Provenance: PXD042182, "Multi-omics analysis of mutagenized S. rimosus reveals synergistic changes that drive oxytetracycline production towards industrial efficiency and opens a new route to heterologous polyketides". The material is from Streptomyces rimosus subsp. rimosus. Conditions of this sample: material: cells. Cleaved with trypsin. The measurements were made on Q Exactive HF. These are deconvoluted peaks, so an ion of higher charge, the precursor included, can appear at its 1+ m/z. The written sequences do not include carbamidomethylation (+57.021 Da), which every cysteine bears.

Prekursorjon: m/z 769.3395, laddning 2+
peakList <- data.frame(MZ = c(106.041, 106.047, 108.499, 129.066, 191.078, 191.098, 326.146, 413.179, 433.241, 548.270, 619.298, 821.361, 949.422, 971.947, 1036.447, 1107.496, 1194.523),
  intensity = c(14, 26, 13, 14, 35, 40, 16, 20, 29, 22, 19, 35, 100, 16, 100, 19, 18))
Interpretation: AGAGSSASGASDADASQK
How sure: almost certain
Other candidates: nothing close
Elemental formula: C58H96N20O29; Error: -0.5 ppm; Explained intensity: 73%; Backbone bonds with an ion: 9 of 17; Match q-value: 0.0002; Observed mass: 1536.664 Da
Annotated peaks: 433.241 y4 | 548.270 y5 | 619.298 y6 | 821.361 y8 | 949.422 y10 | 1036.447 y11 | 1107.496 y12 | 1194.523 y13 | 129.066 b2 | 326.146 b5-H2O | 413.179 b6-H2O